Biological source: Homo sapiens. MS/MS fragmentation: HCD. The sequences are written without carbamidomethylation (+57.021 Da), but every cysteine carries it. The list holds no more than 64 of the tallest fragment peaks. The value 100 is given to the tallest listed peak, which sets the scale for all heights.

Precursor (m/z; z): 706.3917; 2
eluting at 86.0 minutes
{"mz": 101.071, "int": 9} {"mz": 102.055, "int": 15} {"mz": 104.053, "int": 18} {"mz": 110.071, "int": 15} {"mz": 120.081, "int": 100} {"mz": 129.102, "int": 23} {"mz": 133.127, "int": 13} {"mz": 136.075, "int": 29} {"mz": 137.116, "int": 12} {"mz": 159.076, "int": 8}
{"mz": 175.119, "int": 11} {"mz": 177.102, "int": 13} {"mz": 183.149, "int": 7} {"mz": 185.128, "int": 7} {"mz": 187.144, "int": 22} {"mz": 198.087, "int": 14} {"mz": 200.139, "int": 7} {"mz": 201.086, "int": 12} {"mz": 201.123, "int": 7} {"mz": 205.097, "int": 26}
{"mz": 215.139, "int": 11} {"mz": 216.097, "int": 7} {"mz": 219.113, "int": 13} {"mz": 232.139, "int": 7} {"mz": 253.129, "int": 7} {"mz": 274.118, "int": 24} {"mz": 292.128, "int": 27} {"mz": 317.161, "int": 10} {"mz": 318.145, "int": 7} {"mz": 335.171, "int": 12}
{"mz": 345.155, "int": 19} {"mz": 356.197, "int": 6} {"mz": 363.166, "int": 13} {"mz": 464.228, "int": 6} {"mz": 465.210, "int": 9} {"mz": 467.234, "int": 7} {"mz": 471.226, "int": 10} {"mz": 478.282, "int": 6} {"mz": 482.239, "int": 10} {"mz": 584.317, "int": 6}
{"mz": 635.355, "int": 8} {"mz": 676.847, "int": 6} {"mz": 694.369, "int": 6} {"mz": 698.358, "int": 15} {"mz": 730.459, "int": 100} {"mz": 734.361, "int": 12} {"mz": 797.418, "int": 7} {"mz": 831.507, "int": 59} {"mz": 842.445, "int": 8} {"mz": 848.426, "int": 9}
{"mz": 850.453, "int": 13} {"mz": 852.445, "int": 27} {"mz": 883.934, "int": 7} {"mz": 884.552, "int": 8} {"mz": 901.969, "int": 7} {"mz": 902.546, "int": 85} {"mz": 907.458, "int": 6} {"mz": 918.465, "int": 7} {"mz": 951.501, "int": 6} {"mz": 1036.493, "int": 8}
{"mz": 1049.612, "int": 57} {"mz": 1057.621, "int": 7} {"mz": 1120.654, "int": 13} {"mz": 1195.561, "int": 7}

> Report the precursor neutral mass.
Applying (m/z − 1.00728) × 2 yields 1410.769 Da.

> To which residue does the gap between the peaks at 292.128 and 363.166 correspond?
The match is alanine (A): gap 71.038, residue mass 71.037.

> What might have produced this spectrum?
FGSAFATPFLVVR 99%

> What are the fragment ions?
175.12 [y1]; 730.46 [y6]; 831.51 [y7]; 902.55 [y8]; 1049.61 [y9]; 1120.65 [y10]; 205.10 [b2]; 292.13 [b3]; 363.17 [b4]; 274.12 [b3-H2O]; 345.16 [b4-H2O]; 177.10 [a2]; 335.17 [a4]; 159.08 [internal SA]; 198.09 [internal GSA-H2O]; 216.10 [internal GSA]; 219.11 [internal AF]; 120.08 [Imm-F]

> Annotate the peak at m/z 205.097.
Assignment for m/z 205.097: b2, i.e. the first 2 residues (FG), charge 1+.

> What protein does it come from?
Cytochrome c oxidase subunit 7C, mitochondrial (COX7C, P15954), residues 45 to 57.

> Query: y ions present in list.
y1, y6, y7, y8, y9 and y10.